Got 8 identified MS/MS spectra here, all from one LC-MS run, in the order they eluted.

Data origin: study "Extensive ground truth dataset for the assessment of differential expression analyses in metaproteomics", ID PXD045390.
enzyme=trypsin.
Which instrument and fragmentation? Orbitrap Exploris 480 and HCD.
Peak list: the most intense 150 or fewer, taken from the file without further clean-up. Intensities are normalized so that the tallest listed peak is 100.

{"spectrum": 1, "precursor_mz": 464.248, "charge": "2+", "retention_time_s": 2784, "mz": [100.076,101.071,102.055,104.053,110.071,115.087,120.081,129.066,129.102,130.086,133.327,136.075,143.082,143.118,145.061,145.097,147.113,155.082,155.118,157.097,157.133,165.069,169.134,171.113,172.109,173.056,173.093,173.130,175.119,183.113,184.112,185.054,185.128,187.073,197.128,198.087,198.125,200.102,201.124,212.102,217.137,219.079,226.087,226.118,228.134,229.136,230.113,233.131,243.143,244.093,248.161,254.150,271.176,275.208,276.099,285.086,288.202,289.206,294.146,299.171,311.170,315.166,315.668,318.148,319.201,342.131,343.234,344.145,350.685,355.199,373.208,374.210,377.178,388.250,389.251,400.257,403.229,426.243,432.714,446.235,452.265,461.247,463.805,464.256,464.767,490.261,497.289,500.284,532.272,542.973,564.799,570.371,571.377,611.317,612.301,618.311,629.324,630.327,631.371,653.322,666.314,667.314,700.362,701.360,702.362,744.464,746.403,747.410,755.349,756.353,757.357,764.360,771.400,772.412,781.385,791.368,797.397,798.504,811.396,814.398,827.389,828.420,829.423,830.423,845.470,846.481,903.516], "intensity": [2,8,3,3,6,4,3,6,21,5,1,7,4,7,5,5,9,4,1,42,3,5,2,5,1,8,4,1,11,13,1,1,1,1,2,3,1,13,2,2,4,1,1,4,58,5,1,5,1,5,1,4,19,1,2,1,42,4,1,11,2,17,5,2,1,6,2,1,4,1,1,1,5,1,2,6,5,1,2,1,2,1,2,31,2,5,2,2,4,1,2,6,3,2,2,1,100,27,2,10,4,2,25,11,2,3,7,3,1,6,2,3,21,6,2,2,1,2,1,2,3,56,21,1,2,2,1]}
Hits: {"VGAAPEDIR": "very high, 99%"}
Modifications: none | Elemental formula: C39H66N12O14 | Matched intensity: 65% | Bonds covered: 8 of 8
What each peak is: 175.119 y1 +R, 288.202 y2 +I, 403.229 y3 +D, 532.272 y4 +E, 629.324 y5 +P, 315.166 y5++, 700.362 y6 +A, 350.685 y6++, 771.400 y7 +A, 828.420 y8 +G, 157.097 b2 +VG, 228.134 b3 +A, 299.171 b4 +A, 271.176 y2-NH3, 611.317 y5-H2O, 612.301 y5-NH3, 811.396 y8-NH3, 129.102 a2, 101.071 internal GA-CO, 115.087 internal AA-CO, 129.066 internal GA, 143.082 internal AA, 200.102 internal GAA, 342.131 internal PED, 102.055 imm(E), 229.136 b3 13C, 289.206 y2 13C, 315.668 y5++ 13C, 630.327 y5 13C, 701.360 y6 13C, 702.362 y6 13C2, 829.423 y8 13C, 830.423 y8 13C2
Probably mixed in: M[Oxidation]QYLSDR/2 at m/z 464.71, with 276.099 b2, 377.178 y3, 490.261 y4, 653.322 y5, 781.385 y6

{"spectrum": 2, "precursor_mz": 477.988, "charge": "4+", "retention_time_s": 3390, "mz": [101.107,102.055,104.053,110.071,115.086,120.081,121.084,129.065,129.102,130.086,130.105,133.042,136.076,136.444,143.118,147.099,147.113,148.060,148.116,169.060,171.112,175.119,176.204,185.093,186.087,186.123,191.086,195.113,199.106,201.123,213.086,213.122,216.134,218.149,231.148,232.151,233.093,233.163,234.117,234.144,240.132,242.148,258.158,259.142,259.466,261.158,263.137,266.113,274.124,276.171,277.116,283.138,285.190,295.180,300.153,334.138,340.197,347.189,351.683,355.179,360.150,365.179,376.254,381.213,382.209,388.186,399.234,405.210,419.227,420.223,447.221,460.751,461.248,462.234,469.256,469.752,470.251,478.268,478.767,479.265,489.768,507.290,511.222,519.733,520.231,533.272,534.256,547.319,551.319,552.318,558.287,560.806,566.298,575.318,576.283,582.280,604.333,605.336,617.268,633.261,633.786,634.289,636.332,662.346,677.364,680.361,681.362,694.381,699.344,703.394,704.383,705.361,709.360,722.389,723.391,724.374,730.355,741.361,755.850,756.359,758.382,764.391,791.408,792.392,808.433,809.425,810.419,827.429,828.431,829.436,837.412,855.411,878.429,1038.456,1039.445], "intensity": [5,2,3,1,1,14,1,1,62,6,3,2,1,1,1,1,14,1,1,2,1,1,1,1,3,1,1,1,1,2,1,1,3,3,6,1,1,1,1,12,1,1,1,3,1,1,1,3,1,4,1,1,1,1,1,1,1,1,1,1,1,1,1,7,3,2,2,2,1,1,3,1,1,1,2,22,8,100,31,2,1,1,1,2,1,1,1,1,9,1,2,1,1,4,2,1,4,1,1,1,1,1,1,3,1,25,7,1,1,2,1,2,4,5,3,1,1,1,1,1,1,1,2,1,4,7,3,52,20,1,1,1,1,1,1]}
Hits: {"NGKVPFDIC[Carbamidomethyl]NQEMTKK": "very high, 99%"}
Modifications: carbamidomethylation on C9 | Elemental formula: C81H133N23O26S2 | Matched intensity: 24% | Bonds covered: 10 of 15
What each peak is: 147.113 y1 +K, 376.254 y3 +TK, 507.290 y4 +M, 636.332 y5 +E, 764.391 y6 +Q, 878.429 y7 +N, 1038.456 y8 +C[Carbamidomethyl], 519.733 y8++, 576.283 y9++ +I, 633.786 y10++ +D, 755.850 y12++ +PF, 399.234 b4, 758.382 b7 +PFD, 129.102 y1-H2O, 130.086 y1-NH3, 511.222 y8-NH3++, 283.138 b3-NH3, 382.209 b4-NH3, 240.132 b5-NH3++, 741.361 b7-NH3, 101.107 imm(K), 102.055 imm(E), 104.053 imm(M), 120.081 imm(F), 133.042 imm(C(cam)), 121.084 imm(F) 13C, 130.105 y1-H2O 13C, 148.116 y1 13C, 520.231 y8++ 13C, 634.289 y10++ 13C

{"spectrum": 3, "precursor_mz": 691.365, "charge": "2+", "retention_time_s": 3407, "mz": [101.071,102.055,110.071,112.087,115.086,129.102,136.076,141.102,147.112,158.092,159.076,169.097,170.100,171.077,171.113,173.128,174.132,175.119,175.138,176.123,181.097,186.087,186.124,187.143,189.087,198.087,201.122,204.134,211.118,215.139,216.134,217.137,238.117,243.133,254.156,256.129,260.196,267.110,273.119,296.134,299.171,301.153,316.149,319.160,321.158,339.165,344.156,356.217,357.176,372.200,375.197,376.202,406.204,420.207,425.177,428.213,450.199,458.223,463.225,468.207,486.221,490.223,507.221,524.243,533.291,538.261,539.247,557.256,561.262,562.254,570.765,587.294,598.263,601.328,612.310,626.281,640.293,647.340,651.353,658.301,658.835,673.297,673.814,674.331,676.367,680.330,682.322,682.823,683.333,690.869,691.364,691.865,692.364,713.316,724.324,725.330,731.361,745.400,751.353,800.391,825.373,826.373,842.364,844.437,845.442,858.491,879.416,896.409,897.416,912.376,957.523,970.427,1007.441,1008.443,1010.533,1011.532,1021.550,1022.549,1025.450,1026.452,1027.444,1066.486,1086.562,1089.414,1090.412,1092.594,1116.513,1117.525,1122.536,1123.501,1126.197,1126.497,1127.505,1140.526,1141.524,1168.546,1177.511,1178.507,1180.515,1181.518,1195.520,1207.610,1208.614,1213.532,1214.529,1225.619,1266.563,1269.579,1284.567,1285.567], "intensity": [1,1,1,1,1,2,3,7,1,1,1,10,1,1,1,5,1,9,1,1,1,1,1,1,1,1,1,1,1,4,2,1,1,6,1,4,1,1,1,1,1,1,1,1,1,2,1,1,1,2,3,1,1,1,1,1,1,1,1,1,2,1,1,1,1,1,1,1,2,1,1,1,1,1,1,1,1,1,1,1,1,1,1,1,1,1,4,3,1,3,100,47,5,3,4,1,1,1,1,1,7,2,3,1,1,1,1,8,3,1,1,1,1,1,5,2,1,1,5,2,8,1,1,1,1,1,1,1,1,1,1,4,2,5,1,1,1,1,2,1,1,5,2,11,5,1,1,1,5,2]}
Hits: {"GSARPLYIYADR": "very high, 99%"}
Modifications: none | Elemental formula: C62H96N18O18 | Matched intensity: 48% | Bonds covered: 7 of 11
What each peak is: 175.119 y1 +R, 524.243 y4 +YAD, 800.391 y6 +YI, 1010.533 y8 +PL, 372.200 b4, 745.400 b7 +PLY, 858.491 b8 +I, 1021.550 b9 +Y, 1092.594 b10 +A, 1207.610 b11 +D, 158.092 y1-NH3, 273.119 y2-NH3, 344.156 y3-NH3, 507.221 y4-NH3, 198.087 b3-H2O, 691.364 parent++, 112.087 imm(R-NH3), 136.076 imm(Y), 176.123 y1 13C, 691.865 parent++ 13C, 692.364 parent++ 13C2, 1011.532 y8 13C, 1022.549 b9 13C, 1208.614 b11 13C
Probably mixed in: IEIGQESYGGSSR/2 at m/z 691.83, with 243.133 b2, 356.217 b3, 406.204 y4, 463.225 y5, 842.364 y8, 970.427 y9, 1027.444 y10, 1140.526 y11, 1269.579 y12

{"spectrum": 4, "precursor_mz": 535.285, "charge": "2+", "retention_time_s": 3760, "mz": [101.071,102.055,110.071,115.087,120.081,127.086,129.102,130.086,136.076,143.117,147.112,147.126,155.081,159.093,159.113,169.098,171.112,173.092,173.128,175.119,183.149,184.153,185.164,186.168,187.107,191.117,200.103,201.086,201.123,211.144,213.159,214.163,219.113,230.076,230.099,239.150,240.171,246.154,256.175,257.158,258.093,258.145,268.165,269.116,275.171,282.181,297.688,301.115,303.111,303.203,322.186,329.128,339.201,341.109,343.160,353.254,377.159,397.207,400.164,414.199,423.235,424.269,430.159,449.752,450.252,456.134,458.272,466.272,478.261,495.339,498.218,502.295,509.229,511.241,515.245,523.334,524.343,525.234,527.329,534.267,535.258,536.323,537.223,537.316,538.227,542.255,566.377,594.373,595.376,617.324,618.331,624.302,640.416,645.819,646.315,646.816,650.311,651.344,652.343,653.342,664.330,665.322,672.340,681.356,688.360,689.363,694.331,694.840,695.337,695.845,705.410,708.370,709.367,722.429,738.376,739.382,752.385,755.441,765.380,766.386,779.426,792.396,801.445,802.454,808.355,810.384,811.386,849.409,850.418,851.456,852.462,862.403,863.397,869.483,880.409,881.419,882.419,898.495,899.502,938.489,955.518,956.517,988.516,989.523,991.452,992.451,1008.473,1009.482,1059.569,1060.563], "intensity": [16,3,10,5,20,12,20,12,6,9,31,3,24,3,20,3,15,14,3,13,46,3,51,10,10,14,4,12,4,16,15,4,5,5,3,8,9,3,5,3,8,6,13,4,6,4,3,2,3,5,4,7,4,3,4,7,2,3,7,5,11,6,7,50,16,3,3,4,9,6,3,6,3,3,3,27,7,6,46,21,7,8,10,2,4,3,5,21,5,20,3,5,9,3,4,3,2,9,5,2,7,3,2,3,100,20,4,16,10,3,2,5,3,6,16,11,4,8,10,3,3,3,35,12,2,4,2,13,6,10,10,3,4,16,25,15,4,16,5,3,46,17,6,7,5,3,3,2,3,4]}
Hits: {"AENDLPAIAR": "high, 90%"}
Modifications: none | Elemental formula: C45H76N14O16 | Matched intensity: 9% | Bonds covered: 6 of 9
What each peak is: 175.119 y1 +R, 246.154 y2 +A, 527.329 y5 +PAI, 640.416 y6 +L, 755.441 y7 +D, 869.483 y8 +N, 201.086 b2 +AE, 430.159 b4 +ND, 525.234 b5-H2O, 173.092 a2, 102.055 imm(E)
Probably mixed in: IGPIADNLQK/2 at m/z 534.81, with 147.112 y1, 171.112 b2, 268.165 b3, 275.171 y2, 502.295 y4, 617.324 y5, 681.356 b7, 688.360 y6, 801.445 y7, 898.495 y8, 955.518 y9

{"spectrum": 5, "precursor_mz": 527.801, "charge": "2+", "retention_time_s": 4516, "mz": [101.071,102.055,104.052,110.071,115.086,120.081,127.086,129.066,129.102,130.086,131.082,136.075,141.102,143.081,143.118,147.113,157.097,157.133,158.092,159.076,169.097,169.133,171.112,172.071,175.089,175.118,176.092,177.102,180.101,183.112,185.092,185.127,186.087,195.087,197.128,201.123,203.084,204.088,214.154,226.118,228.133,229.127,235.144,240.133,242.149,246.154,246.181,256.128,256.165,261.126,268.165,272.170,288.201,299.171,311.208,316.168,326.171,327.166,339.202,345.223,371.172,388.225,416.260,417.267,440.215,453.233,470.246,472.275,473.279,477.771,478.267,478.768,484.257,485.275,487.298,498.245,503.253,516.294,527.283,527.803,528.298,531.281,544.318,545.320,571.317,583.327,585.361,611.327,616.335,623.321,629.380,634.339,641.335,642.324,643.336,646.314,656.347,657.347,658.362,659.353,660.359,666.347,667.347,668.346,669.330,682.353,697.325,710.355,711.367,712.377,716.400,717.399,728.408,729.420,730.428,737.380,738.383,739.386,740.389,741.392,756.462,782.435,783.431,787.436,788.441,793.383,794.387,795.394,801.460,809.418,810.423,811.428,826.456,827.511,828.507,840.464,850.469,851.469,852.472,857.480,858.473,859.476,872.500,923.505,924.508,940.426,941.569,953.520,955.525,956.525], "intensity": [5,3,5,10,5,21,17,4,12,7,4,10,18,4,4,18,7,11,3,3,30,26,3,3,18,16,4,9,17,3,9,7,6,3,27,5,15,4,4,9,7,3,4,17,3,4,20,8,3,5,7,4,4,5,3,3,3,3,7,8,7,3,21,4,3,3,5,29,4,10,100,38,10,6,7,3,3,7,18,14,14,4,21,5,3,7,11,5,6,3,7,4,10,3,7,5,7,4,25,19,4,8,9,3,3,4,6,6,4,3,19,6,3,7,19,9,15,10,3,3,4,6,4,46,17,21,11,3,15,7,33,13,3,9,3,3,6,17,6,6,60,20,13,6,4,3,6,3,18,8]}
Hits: {"VPAAMLPEVK": "very high, 99%"}
Modifications: none | Elemental formula: C48H83N11O13S | Matched intensity: 40% | Bonds covered: 8 of 9
What each peak is: 147.113 y1 +K, 246.181 y2 +V, 472.275 y4 +PE, 585.361 y5 +L, 716.400 y6 +M, 787.436 y7 +A, 858.473 y8 +A, 955.525 y9 +P, 478.267 y9++, 197.128 b2 +VP, 268.165 b3 +A, 339.202 b4 +A, 470.246 b5 +M, 583.327 b6 +L, 809.418 b8 +PE, 129.102 y1-H2O, 130.086 y1-NH3, 840.464 y8-H2O, 169.133 a2, 311.208 a4, 527.803 parent++, 240.133 internal PAA, 316.168 internal AML, 326.171 internal PEV, 371.172 internal PAAM, 484.257 internal PAAML, 102.055 imm(E), 104.052 imm(M), 473.279 y4 13C, 478.768 y9++ 13C, 717.399 y6 13C, 788.441 y7 13C, 859.476 y8 13C, 956.525 y9 13C
Probably mixed in: SPAATLMIPR/2 at m/z 528.80, with 175.118 y1, 185.092 b2, 256.128 b3, 272.170 y2, 327.166 b4, 516.294 y4, 629.380 y5, 730.428 y6, 801.460 y7, 872.500 y8

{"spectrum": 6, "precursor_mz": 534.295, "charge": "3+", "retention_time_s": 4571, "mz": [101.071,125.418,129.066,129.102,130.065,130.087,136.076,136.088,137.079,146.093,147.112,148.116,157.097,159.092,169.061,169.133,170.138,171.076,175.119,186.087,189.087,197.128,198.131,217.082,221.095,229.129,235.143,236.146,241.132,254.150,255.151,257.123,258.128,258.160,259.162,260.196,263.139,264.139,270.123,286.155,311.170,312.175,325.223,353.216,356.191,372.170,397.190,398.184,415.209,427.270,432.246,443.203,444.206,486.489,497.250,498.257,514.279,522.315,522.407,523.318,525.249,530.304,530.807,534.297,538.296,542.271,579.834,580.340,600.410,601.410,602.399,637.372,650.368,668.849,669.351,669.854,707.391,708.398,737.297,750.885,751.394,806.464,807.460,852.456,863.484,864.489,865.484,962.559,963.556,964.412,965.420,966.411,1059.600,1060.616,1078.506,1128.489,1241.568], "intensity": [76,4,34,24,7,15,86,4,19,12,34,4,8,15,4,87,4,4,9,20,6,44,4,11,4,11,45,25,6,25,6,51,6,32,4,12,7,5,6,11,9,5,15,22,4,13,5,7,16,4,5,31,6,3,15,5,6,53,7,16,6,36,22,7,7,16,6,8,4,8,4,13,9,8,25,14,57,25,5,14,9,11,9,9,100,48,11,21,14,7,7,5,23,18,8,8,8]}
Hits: {"AGQWVPVGVGQPHLR": "very high, 99%"}
Modifications: none | Elemental formula: C73H113N23O18 | Matched intensity: 65% | Bonds covered: 11 of 14
What each peak is: 175.119 y1 +R, 522.315 y4 +PHL, 650.368 y5 +Q, 707.391 y6 +G, 806.464 y7 +V, 863.484 y8 +G, 432.246 y8++, 962.559 y9 +V, 1059.600 y10 +P, 530.304 y10++, 579.834 y11++ +V, 129.066 b2 +AG, 257.123 b3 +Q, 443.203 b4 +W, 542.271 b5 +V, 525.249 b5-NH3, 101.071 a2, 229.129 a3, 415.209 a4, 514.279 a5, 534.297 parent+++, 129.102 internal VG-CO, 157.097 internal VG, 169.133 internal VP-CO, 186.087 internal GQ, 197.128 internal VP, 254.150 internal PVG, 258.160 internal WV-CO, 286.155 internal WV, 353.216 internal VPVG, 538.296 internal PVGVGQ, 159.092 imm(W), 170.138 internal VP-CO 13C, 198.131 internal VP 13C, 255.151 internal PVG 13C, 258.128 b3 13C, 259.162 internal WV-CO 13C, 444.206 b4 13C, 523.318 y4 13C, 530.807 y10++ 13C, 580.340 y11++ 13C, 708.398 y6 13C, 807.460 y7 13C, 864.489 y8 13C, 865.484 y8 13C2, 963.556 y9 13C

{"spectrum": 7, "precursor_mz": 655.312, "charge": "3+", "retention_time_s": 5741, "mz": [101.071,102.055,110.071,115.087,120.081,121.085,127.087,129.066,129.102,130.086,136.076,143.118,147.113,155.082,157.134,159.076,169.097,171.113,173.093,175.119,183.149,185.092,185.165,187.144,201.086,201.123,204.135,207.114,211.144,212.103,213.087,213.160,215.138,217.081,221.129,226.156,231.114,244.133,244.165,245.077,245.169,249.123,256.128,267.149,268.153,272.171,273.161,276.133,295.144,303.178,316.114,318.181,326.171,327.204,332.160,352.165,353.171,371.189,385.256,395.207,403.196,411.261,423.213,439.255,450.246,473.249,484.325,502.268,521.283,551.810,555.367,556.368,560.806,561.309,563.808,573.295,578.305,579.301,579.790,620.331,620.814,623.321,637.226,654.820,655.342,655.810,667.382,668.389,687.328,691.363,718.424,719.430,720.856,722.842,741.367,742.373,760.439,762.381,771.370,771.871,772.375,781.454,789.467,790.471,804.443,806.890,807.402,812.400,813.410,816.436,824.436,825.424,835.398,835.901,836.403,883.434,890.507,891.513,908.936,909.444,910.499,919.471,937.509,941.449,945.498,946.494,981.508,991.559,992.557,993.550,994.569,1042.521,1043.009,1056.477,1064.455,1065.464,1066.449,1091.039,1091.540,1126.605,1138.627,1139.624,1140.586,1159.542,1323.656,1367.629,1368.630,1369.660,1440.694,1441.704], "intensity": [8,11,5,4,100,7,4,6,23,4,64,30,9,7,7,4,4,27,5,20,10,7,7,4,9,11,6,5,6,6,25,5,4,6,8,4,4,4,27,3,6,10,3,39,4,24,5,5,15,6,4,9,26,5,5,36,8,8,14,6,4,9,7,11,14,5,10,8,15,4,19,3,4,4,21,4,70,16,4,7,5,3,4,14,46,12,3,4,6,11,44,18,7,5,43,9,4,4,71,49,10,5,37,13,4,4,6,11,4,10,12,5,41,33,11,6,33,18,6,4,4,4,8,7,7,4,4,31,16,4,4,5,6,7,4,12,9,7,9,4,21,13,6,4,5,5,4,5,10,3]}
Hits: {"FFGAPASEPDWEALRDR": "very high, 99%"}
Modifications: none | Elemental formula: C89H126N24O27 | Matched intensity: 27% | Bonds covered: 8 of 16
What each peak is: 175.119 y1 +R, 945.498 y7, 473.249 y7++, 687.328 y11++, 722.842 y12++ +A, 771.370 y13++ +P, 806.890 y14++ +A, 835.398 y15++ +G, 908.936 y16++ +F, 295.144 b2 +FF, 352.165 b3 +G, 267.149 a2, 256.128 internal PAS, 276.133 internal FGA, 102.055 imm(E), 120.081 imm(F), 121.085 imm(F) 13C, 268.153 a2 13C, 353.171 b3 13C, 771.871 y13++ 13C, 772.375 y13++ 13C2, 835.901 y15++ 13C, 836.403 y15++ 13C2, 909.444 y16++ 13C, 946.494 y7 13C
Probably mixed in: LPDLPPEKDYKGPIDEAYGAFQR/4 at m/z 655.58, with 211.144 b2, 303.178 y2, 326.171 b3, 439.255 b4, 450.246 y3, 521.283 y4, 578.305 y5, 741.367 y6, 812.400 y7, 941.449 y8, 1056.477 y9

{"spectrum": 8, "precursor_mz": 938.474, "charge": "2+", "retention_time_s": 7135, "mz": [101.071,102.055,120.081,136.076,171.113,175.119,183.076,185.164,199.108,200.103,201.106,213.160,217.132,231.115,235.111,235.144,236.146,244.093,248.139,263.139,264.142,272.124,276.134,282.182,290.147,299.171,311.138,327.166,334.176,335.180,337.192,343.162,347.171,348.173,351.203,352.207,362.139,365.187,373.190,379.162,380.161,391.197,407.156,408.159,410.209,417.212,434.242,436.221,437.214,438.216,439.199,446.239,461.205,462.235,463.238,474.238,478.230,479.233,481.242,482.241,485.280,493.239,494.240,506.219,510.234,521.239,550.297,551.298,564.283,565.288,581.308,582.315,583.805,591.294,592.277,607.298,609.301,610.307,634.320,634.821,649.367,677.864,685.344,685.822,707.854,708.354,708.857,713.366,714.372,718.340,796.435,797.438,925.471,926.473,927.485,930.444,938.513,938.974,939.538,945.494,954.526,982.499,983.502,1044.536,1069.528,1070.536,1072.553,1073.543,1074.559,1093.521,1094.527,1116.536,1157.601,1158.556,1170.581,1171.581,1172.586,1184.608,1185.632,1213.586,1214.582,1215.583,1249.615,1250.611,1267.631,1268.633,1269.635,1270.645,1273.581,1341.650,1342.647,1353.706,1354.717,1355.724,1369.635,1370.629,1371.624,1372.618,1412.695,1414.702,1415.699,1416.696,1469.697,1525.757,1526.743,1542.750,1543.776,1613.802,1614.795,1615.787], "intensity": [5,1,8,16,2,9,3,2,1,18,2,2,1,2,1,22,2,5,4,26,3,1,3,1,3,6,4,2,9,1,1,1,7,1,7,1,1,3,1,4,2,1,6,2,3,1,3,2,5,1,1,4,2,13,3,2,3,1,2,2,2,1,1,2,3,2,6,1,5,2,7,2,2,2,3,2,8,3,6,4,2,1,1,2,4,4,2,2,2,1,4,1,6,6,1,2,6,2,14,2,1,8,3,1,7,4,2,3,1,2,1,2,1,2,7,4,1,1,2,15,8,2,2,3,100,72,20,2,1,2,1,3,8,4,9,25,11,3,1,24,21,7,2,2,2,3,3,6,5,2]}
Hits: {"YVAQFPTSGEFVLFDR": "high, 90%"}
Modifications: none | Elemental formula: C89H126N20O25 | Matched intensity: 69% | Bonds covered: 14 of 15
What each peak is: 175.119 y1 +R, 290.147 y2 +D, 437.214 y3 +F, 550.297 y4 +L, 649.367 y5 +V, 796.435 y6 +F, 925.471 y7 +E, 982.499 y8 +G, 1069.528 y9 +S, 1170.581 y10 +T, 1267.631 y11 +P, 634.320 y11++, 1414.702 y12 +F, 707.854 y12++, 1542.750 y13 +Q, 1613.802 y14 +A, 263.139 b2 +YV, 334.176 b3 +A, 462.235 b4 +Q, 609.301 b5 +F, 1249.615 y11-H2O, 1250.611 y11-NH3, 591.294 b5-H2O, 592.277 b5-NH3, 235.144 a2, 434.242 a4, 581.308 a5, 171.113 internal VA, 199.108 internal PT, 200.103 internal AQ, 248.139 internal QF-CO, 276.134 internal QF, 299.171 internal VAQ, 343.162 internal PTSG, 347.171 internal AQF, 373.190 internal QFP, 446.239 internal VAQF, 474.238 internal QFPT, 101.071 imm(Q), 102.055 imm(E), 120.081 imm(F), 136.076 imm(Y), 201.106 internal AQ 13C, 236.146 a2 13C, 264.142 b2 13C, 335.180 b3 13C, 348.173 internal AQF 13C, 438.216 y3 13C, 463.238 b4 13C, 551.298 y4 13C, 582.315 a5 13C, 610.307 b5 13C, 634.821 y11++ 13C, 708.354 y12++ 13C, 708.857 y12++ 13C2, 797.438 y6 13C, 926.473 y7 13C, 927.485 y7 13C2, 983.502 y8 13C, 1070.536 y9 13C, 1171.581 y10 13C, 1172.586 y10 13C2, 1268.633 y11 13C, 1269.635 y11 13C2, 1270.645 y11 13C3, 1415.699 y12 13C, 1416.696 y12 13C2, 1614.795 y14 13C, 1615.787 y14 13C2
Probably mixed in: VLAANSDVIATEFAAQPSSEQYSLFR/3 at m/z 938.80, with 213.160 b2, 954.526 b10, 1116.536 y9, 1184.608 b12, 1213.586 y10, 1341.650 y11